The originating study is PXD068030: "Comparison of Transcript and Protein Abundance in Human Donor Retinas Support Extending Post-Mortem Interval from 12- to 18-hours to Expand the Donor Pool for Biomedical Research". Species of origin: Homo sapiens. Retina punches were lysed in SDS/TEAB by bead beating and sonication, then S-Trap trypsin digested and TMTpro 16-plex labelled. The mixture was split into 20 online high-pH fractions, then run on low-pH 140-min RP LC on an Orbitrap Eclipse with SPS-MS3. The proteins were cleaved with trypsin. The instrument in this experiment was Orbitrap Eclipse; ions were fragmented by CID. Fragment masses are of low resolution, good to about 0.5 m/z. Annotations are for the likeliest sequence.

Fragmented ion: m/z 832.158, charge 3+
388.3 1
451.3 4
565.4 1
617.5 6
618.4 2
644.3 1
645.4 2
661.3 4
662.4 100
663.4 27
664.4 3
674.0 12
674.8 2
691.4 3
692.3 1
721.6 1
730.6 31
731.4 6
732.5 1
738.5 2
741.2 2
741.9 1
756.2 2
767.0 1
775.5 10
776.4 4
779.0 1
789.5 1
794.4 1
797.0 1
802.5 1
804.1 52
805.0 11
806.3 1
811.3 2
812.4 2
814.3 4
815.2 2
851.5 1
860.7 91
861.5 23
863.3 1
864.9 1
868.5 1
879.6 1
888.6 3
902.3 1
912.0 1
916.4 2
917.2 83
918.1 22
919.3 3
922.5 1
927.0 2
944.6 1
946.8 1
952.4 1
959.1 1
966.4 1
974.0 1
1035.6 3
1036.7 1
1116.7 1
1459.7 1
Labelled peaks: 451.3 = y1; 662.4 = y3; 775.5 = y4; 888.6 = y5; 1035.6 = y6; 617.5 = b8^2+; 674.0 = b9^2+; 730.6 = b10^2+; 804.1 = b11^2+; 860.7 = b12^2+; 917.2 = b13^2+; 663.4 = y3 M+1; 776.4 = y4 M+1; 1036.7 = y6 M+1
Top candidate: [TMTpro]-LVEC[Carbamidomethyl]IGQELIFLLPNK[TMTpro] [99%]
PTMs: a TMTpro tag on the N-terminus, carbamidomethylation on C4 and a TMTpro tag on K16
Chemical formula: C103[13C]14H194N22[15N]4O30S
Monoisotopic mass: 2493.4526 Da
Intensity explained: 76%
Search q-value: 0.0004
From protein: Retinal-specific phospholipid-transporting ATPase ABCA4 (ABCA4, P78363)
Position in protein: 1221-1236
Observed mass: 2493.452 Da